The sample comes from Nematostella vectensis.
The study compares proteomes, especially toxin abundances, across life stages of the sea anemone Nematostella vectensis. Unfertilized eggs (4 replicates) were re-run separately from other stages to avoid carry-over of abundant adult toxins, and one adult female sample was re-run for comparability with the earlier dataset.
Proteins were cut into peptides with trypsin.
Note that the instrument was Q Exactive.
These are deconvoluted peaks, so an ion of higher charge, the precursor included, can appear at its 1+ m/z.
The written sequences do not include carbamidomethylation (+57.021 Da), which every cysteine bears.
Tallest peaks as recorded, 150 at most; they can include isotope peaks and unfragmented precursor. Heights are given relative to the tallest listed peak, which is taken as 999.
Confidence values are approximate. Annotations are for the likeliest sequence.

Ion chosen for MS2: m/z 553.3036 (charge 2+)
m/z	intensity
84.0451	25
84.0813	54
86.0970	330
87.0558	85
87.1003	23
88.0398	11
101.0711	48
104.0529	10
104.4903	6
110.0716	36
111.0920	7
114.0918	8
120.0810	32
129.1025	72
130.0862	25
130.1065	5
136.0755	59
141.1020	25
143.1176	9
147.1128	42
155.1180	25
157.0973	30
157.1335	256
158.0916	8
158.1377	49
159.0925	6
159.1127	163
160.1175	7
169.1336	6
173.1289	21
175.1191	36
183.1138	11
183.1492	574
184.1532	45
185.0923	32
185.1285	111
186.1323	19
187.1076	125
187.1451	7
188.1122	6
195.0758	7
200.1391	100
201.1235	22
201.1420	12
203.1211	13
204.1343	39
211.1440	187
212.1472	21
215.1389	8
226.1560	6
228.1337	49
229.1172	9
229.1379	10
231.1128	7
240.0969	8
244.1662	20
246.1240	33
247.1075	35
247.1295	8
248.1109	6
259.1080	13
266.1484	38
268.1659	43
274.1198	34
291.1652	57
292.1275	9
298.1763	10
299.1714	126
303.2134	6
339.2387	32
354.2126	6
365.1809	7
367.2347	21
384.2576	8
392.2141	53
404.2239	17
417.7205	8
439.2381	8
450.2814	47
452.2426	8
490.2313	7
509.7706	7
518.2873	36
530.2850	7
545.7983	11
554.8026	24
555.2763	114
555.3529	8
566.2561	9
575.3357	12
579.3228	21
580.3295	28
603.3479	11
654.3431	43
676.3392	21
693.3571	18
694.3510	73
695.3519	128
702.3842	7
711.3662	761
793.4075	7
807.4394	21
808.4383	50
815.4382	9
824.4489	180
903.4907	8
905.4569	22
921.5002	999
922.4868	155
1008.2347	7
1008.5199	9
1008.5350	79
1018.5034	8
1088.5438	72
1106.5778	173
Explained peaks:
- 84.0451: immonium E-H2O
- 84.0813: immonium K-NH3
- 86.0970: immonium L/I
- 87.0558: immonium N
- 87.1003: immonium L/I M+1
- 88.0398: immonium D
- 120.0810: immonium F
- 129.1025: y1-H2O
- 130.0862: y1-NH3
- 130.1065: y1-H2O M+1
- 147.1128: y1
- 157.1335: a2
- 158.1377: a2 M+1
- 185.1285: b2
- 186.1323: b2 M+1
- 299.1714: b3
- 303.2134: y2
- 404.2239: y6^2
- 450.2814: y3
- 452.2426: y7-H2O^2
- 579.3228: y4
- 676.3392: y5-H2O
- 694.3510: y5
- 807.4394: y6
Peptide: ALNIDEFRK
Confidence: almost certain, 99%
Mods: none
Chemical formula: C49H80N14O15
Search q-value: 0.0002